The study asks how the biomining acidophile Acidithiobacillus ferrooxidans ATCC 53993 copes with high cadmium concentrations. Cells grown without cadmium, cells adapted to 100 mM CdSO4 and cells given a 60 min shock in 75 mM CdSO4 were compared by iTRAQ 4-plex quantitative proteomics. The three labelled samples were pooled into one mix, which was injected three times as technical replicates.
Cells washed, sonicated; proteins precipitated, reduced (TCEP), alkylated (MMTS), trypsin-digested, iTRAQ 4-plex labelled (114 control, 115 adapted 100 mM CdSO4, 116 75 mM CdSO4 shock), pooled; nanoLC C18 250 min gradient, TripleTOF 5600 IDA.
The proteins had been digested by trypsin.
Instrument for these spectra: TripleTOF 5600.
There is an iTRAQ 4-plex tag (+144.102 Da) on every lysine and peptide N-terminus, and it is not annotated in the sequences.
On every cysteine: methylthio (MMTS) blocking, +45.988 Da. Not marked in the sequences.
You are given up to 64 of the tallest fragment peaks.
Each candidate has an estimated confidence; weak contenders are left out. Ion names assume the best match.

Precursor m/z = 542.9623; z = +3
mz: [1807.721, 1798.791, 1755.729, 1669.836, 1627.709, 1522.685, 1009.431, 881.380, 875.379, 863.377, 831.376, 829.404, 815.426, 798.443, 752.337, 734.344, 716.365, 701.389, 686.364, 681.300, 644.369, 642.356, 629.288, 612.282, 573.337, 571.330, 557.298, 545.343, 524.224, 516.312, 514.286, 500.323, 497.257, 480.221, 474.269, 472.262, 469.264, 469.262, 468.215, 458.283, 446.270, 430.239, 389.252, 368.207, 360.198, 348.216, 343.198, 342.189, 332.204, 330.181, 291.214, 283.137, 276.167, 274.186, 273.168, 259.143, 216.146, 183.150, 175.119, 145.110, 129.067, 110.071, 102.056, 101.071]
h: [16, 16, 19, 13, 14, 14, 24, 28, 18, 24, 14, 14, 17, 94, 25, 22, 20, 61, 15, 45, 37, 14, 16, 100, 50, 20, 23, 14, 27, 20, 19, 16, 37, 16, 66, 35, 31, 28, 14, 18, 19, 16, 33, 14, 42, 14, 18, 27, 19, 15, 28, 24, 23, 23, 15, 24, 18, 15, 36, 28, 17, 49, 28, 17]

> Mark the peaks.
175.119: y1 +R
274.186: y2 +V
516.312: y4 +LE
798.443: y7 +PGQ
474.269: b3 +VTE
573.337: b4 +V
644.369: b5 +A
701.389: b6 +G
342.189: y6-H2O++
446.270: a3
545.343: a4
283.137: int GQP
101.071: imm Q
145.110: cleaved tag

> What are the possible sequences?
VTEVAGQPGQLEVR
Estimated confidence: firm

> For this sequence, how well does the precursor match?
The calculated m/z comes out at 542.9692, for an error of -12.8 ppm.

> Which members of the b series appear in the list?
b3, b4, b5 and b6.

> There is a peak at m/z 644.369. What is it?
For m/z 644.369, the assignment is b5: the first 5 residues (VTEVA), charge 1+.

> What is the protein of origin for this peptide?
Dihydrolipoamide acetyltransferase component of pyruvate dehydrogenase complex (DN052_11580, A0A2W1K2N6), residues 751 to 764.